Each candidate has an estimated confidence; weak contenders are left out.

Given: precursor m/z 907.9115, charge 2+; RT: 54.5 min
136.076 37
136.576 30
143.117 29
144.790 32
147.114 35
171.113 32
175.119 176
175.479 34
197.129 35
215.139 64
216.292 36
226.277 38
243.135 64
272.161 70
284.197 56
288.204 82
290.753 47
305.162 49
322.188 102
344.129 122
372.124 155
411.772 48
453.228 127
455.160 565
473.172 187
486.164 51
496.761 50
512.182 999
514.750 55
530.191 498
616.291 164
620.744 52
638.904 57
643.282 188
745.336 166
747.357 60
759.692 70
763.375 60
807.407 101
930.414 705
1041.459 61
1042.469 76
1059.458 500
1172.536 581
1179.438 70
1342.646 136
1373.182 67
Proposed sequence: C[Pyro-carbamidomethyl]DITGLLEGQEYMFR - fair
Precursor neutral mass: 1813.808 Da
Matched peaks: 175.119 -> y1; 322.188 -> y2; 453.228 -> y3; 616.291 -> y4; 745.336 -> y5; 930.414 -> y7; 1059.458 -> y8; 1172.536 -> y9; 1342.646 -> y11; 372.124 -> b3; 473.172 -> b4; 530.191 -> b5; 643.282 -> b6; 305.162 -> y2-NH3; 1041.459 -> y8-H2O; 455.160 -> b4-H2O; 512.182 -> b5-H2O; 344.129 -> a3; 143.117 -> internal GL-CO; 171.113 -> internal GL; 197.129 -> internal IT-H2O; 215.139 -> internal IT; 243.135 -> internal LE; 272.161 -> internal ITG; 284.197 -> internal GLL; 136.076 -> imm Y; 1042.469 -> y8-H2O iso1

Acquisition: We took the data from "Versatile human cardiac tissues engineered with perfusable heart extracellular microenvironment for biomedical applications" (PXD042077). The material is from Sus scrofa domesticus. The sample: material: decellularized heart extracellular matrix hydrogel. Proteins were proteolysed with trypsin. MS/MS on Q Exactive HF, fragmentation by HCD.